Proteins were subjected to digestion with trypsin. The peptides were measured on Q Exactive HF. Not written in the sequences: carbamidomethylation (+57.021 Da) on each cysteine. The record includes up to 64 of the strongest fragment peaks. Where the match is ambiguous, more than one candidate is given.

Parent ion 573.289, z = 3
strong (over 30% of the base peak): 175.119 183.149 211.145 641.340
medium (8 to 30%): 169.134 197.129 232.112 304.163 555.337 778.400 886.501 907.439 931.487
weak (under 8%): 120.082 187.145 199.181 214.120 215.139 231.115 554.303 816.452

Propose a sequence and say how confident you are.
VPILDGDTEHSLHER
Posterior probability: 99%

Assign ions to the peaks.
169.134 = a2+ | 175.119 = y1+ | 183.149 = PI-CO internal | 197.129 = b2+ | 211.145 = PI internal | 304.163 = y2+ | 554.303 = y4+ | 641.340 = y5+ | 778.400 = y6+ | 907.439 = y7+

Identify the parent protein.
Phosphoribosylglycinamide formyltransferase (purN, A0ACD4B9G1, Microbacterium maritypicum), residues 154 to 168.

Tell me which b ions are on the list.
b2.

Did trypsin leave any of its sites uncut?
The peptide contains none.